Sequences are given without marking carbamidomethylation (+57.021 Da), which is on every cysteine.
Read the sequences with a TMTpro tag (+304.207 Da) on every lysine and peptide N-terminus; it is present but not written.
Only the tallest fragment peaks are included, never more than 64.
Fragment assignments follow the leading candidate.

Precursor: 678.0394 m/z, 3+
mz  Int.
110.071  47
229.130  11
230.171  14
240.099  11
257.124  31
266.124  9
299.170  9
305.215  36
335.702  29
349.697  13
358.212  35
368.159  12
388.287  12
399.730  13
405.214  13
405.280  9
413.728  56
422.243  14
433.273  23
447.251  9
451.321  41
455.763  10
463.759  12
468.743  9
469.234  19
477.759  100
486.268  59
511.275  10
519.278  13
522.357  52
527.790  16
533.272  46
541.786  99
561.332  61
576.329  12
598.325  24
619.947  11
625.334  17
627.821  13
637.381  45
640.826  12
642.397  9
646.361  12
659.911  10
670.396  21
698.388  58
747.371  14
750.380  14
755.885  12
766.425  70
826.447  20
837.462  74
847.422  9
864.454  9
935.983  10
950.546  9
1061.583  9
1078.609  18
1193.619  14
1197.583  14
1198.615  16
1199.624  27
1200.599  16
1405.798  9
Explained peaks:
451.321  y1
522.357  y2
637.381  y3
766.425  y4
837.462  y5
950.546  y6
1078.609  y7
433.273  b1
561.332  b2
698.388  b3
349.697  b3(2+)
826.447  b4
413.728  b4(2+)
477.759  b5(2+)
541.786  b6(2+)
598.325  b7(2+)
755.885  b10(2+)
1061.583  y7-NH3
405.214  b4-NH3(2+)
533.272  b6-NH3(2+)
625.334  b8-NH3(2+)
747.371  b10-NH3(2+)
405.280  a1
670.396  a3
229.130  int. QQ-CO
257.124  int. QQ
266.124  int. QH
110.071  H immonium
305.215  whole tag
Shortlist:
#1 QQHQQQLAEDAK - 99%
Matched intensity: 66% | Backbone bonds with an ion: 11 of 11 | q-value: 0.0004 | From protein: MICAL-like protein 1 (MICALL1, Q8N3F8) | Organism: Homo sapiens | Neutral mass: 2031.096 Da | Residues the ladder does not order: none

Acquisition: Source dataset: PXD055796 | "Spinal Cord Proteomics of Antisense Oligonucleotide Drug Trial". The sample analysed here came from Homo sapiens. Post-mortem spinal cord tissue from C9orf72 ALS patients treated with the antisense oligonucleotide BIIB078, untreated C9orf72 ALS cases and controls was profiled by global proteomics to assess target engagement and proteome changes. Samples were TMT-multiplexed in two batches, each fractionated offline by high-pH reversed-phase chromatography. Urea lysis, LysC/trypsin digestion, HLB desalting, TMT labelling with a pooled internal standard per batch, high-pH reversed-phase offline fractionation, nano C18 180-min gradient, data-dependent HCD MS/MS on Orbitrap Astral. The sample: run type: fraction series; material: spinal cord tissue; extract: high-pH reversed-phase peptide fraction; fraction: 55. The protease used was trypsin. Acquisition details: instrument Orbitrap Astral, fragmentation HCD.